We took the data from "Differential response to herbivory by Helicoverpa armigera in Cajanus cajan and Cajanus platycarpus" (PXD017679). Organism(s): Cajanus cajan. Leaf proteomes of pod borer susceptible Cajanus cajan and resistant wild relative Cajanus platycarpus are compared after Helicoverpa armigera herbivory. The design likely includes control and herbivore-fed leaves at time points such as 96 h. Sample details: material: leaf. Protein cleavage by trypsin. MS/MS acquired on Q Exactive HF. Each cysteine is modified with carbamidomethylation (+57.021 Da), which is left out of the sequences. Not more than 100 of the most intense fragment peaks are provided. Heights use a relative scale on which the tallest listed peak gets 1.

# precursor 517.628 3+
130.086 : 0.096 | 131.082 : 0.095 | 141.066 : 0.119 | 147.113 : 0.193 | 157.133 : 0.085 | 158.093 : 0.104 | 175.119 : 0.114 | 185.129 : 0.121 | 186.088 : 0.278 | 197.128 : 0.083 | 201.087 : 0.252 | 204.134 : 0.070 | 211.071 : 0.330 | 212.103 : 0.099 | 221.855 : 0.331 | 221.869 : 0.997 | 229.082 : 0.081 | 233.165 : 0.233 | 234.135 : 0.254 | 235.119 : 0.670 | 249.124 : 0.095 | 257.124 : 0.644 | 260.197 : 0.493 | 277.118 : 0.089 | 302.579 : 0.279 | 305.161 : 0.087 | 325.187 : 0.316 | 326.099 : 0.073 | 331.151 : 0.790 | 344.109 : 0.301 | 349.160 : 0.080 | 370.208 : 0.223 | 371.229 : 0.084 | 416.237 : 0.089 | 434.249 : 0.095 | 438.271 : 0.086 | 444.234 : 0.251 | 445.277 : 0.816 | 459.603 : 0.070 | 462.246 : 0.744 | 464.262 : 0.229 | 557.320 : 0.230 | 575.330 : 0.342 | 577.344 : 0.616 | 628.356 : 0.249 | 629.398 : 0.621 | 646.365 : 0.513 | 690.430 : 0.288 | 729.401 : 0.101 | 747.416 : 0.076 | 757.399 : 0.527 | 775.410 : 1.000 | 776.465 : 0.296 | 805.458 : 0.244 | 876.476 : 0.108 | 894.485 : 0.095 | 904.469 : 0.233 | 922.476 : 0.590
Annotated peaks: 147.113 = y1, 260.197 = y2, 445.277 = y4, 629.398 = y6, 776.465 = y7, 235.119 = b2, 349.160 = b3, 462.246 = b4, 575.330 = b5, 646.365 = b6, 775.410 = b7, 922.476 = b8, 130.086 = y1-NH3, 371.229 = y3-NH3, 331.151 = b3-H2O, 444.234 = b4-H2O, 557.320 = b5-H2O, 628.356 = b6-H2O, 757.399 = b7-H2O, 904.469 = b8-H2O, 434.249 = a4, 747.416 = a7, 894.485 = a8, 157.133 = LA-CO internal, 158.093 = GQ-CO internal, 185.129 = LA internal, 186.088 = GQ internal, 201.087 = AE internal, 212.103 = PN internal, 249.124 = EF-CO internal, 257.124 = AGQ internal, 277.118 = EF internal, 325.187 = PNI internal, 370.208 = IAGQ internal, 438.271 = PNIL internal
Interpretation: HPNILAEFIAGQLK
Match confidence: 0.99
Next best: none
Formula: C72H115N19O19
Calculated monoisotopic mass: 1549.8617 Da
Intensity explained: 69%
Bonds covered: 10 of 13
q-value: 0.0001